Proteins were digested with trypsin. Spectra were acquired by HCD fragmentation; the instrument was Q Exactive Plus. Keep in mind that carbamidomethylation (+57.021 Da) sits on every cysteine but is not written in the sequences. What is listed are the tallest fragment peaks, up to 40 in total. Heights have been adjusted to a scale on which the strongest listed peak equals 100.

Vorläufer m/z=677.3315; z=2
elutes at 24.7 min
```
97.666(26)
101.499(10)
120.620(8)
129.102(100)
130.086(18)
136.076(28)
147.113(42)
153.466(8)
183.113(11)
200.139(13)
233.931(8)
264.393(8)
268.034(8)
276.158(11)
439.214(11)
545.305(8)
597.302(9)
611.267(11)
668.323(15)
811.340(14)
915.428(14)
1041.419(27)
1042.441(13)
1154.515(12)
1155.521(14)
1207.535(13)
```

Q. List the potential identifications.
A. KALTEAEGDYEK (99%)

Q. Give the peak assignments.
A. 129.10: y1-H2O, 130.09: y1-NH3, 136.08: immonium Y, 147.11: y1, 183.11: b2-NH3, 200.14: b2, 276.16: y2, 439.21: y3, 611.27: y5, 668.32: parent-H2O 2+, 811.34: y7, 915.43: b9, 1041.42: y9, 1154.52: y10, 1155.52: y10 13C, 1207.54: b11

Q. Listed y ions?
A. y1, y2, y3, y5, y7, y9 and y10.